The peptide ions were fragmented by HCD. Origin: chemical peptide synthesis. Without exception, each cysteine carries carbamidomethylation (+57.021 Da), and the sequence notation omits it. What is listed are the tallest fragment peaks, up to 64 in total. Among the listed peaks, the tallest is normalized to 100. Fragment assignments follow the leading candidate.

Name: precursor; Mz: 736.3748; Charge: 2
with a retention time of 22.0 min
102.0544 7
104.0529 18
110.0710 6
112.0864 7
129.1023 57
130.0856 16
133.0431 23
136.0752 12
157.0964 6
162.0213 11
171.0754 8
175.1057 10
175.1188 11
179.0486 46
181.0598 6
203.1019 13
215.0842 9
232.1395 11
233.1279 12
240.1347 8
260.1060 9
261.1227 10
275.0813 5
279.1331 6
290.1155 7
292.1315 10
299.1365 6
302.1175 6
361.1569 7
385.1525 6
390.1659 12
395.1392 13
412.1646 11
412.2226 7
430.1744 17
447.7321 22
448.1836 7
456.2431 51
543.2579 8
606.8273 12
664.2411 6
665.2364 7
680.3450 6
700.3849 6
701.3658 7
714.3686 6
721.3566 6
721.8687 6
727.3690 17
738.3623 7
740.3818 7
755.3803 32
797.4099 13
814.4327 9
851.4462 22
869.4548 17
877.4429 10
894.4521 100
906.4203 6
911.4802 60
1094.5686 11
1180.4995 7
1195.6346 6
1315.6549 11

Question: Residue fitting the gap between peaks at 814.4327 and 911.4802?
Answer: The observed gap, 97.0475, agrees with the residue mass of proline (P), 97.0528.

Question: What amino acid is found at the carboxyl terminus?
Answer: Arginine, written R.

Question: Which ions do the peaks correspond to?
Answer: Imm-M (104.0529) | Imm-R-NH3 (112.0864) | y1 (175.1188) | y2 (232.1395) | b3 (260.1060) | int. GMT (290.1155) | b4 (361.1569) | b5-H2O (430.1744) | y9-NH3++ (447.7321) | b5 (448.1836) | y9++ (456.2431) | b6-H2O (543.2579) | y12++ (606.8273) | y6 (700.3849) | p-H2O++ (727.3690) | y7-NH3 (740.3818) | y8-NH3 (797.4099) | y8 (814.4327) | y9-NH3 (894.4521) | y9 (911.4802) | y11-NH3 (1094.5686)

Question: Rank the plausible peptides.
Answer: AGMTSLPGGPQSRGR (firm, 99%)

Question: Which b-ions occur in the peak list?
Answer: b3, b4 and b5.

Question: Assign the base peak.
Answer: Identity of m/z 894.4521: y9-NH3 - the last 9 residues (PGGPQSRGR), charge 1+ after loss of ammonia.